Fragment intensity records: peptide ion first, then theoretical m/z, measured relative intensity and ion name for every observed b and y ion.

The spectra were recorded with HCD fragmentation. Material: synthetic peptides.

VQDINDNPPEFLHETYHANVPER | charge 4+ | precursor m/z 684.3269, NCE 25
645.983, 1000 [y16 3+]
228.134, 537 [b2]
968.471, 487 [y16 2+]
343.161, 371 [b3]
683.997, 348 [y17 3+]
836.391, 309 [y21 3+]
919.945, 299 [y15 2+]
760.354, 229 [y19 3+]
760.362, 229 [b13 2+]
676.821, 102 [y11 2+]
798.049, 85 [y20 3+]
456.245, 85 [b4]
613.632, 81 [y15 3+]
799.358, 81 [b7]
1025.493, 80 [y17 2+]
722.340, 77 [y18 3+]
401.214, 71 [y3]
614.326, 65 [y5]
733.363, 47 [y12 2+]
806.897, 47 [y13 2+]
871.418, 40 [y14 2+]
1083.006, 40 [y18 2+]
1140.027, 39 [y19 2+]
175.119, 35 [y1]
411.714, 31 [y7 2+]
879.077, 30 [y22 3+]
608.291, 28 [y10 2+]
570.288, 22 [b5]
451.550, 19 [y11 3+]
822.422, 17 [y7]
500.283, 16 [y4]
707.661, 16 [b18 3+]
543.770, 14 [y9 2+]
538.267, 11 [y13 3+]
896.411, 10 [b8]
493.246, 7 [y8 2+]

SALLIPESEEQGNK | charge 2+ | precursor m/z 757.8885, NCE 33
1017.448, 1000 [y9]
272.160, 805 [b3]
385.245, 539 [b4]
1130.532, 123 [y10]
147.113, 113 [y1]
791.353, 105 [y7]
159.076, 102 [b2]
509.228, 95 [y9 2+]
575.278, 80 [y5]
446.236, 66 [y4]
498.329, 54 [b5]
920.396, 47 [y8]
714.372, 43 [y13 2+]

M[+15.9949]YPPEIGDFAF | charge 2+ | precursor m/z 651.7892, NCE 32
166.086, 1000 [y1]
919.387, 353 [b8]
237.123, 321 [y2]
634.254, 237 [b5]
1066.455, 133 [b9]
747.338, 103 [b6]
311.106, 93 [b2]
992.472, 90 [y9]
408.159, 87 [b3]

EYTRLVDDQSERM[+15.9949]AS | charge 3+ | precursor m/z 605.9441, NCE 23
696.298, 1000 [y6]
762.360, 400 [y13 2+]
609.266, 394 [y5]
855.891, 369 [b14 2+]
1054.411, 245 [y9]
106.050, 236 [y1]
820.373, 220 [b13 2+]
480.223, 185 [y4]
348.653, 159 [y6 2+]
992.468, 138 [b8]
824.357, 119 [y7]
177.087, 115 [y2]
412.682, 114 [y7 2+]
560.767, 109 [b9 2+]
877.441, 98 [b7]
939.384, 88 [y8]
293.113, 70 [b2]
470.195, 68 [y8 2+]
746.855, 62 [b12 2+]
604.283, 61 [b10 2+]
663.346, 57 [b5]
527.709, 54 [y9 2+]
1120.527, 52 [b9]
324.122, 46 [y3]
496.738, 46 [b8 2+]
381.711, 43 [b6 2+]
843.891, 38 [y14 2+]
550.262, 33 [b4]
711.836, 25 [y12 2+]
332.177, 21 [b5 2+]
439.224, 16 [b7 2+]

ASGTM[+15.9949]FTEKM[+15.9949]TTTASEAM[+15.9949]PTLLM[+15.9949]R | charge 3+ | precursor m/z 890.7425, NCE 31
746.423, 1000 [y6]
893.458, 214 [y7]
964.495, 201 [y8]
373.715, 165 [y6 2+]
1180.570, 136 [y10]
447.233, 116 [y7 2+]
435.238, 112 [y3]
175.119, 82 [y1]
159.076, 81 [b2]
317.146, 64 [b4]
649.370, 62 [y5]
548.323, 56 [y4]
1093.538, 55 [y9]
464.181, 52 [b5]
611.249, 50 [b6]
1352.655, 50 [y12]
322.154, 45 [y2]
609.263, 41 [b11 2+]

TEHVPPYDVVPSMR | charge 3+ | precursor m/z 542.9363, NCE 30
490.244, 1000 [y4]
939.421, 269 [b8]
589.313, 185 [y5]
467.225, 163 [b4]
245.626, 152 [y4 2+]
470.214, 147 [b8 2+]
1038.489, 145 [b9]
175.119, 111 [y1]
803.408, 87 [y7]
368.156, 86 [b3]
688.381, 75 [y6]
564.278, 58 [b5]
519.748, 50 [b9 2+]
393.191, 48 [y3]
331.169, 32 [b6 2+]
824.394, 21 [b7]
282.642, 16 [b5 2+]
306.159, 9 [y2]

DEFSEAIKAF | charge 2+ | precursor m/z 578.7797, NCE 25
245.077, 1000 [b2]
765.414, 502 [y7]
365.218, 493 [y3]
912.483, 335 [y8]
456.745, 314 [y8 2+]
166.086, 293 [y1]
549.340, 255 [y5]
392.145, 250 [b3]
678.382, 224 [y6]
237.123, 208 [y2]
478.302, 161 [y4]
679.257, 157 [b6]
991.473, 124 [b9]
792.341, 103 [b7]
479.177, 93 [b4]
608.220, 32 [b5]
496.240, 26 [b9 2+]
460.722, 22 [b8 2+]
920.436, 15 [b8]
383.211, 15 [y7 2+]
521.266, 6 [y9 2+]
339.695, 5 [y6 2+]